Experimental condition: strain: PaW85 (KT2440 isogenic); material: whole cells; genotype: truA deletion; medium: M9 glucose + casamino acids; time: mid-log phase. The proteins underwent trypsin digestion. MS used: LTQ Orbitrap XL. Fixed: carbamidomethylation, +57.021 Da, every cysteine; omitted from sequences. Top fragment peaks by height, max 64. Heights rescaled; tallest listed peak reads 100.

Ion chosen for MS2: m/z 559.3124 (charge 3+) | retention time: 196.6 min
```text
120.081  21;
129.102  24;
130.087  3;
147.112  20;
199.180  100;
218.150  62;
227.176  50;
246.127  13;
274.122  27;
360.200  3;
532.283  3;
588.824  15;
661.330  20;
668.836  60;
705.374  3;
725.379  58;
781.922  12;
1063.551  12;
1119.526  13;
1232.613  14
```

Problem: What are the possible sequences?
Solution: LLICLAVQRFEDAK, probability 99%

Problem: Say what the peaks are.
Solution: 120.08 -> imm(F), 129.10 -> y1-H2O, 130.09 -> y1-NH3, 147.11 -> y1, 199.18 -> a2, 218.15 -> y2, 227.18 -> b2, 246.13 -> internal-IC-CO, 274.12 -> internal-IC, 532.28 -> y9++, 588.82 -> y10++, 668.84 -> y11++, 725.38 -> y12++, 781.92 -> y13++, 1063.55 -> y9

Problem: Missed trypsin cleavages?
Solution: Yes; the enzyme missed 1, after R9.

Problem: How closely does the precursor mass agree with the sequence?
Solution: +1.6 ppm, based on a calculated m/z of 559.3115.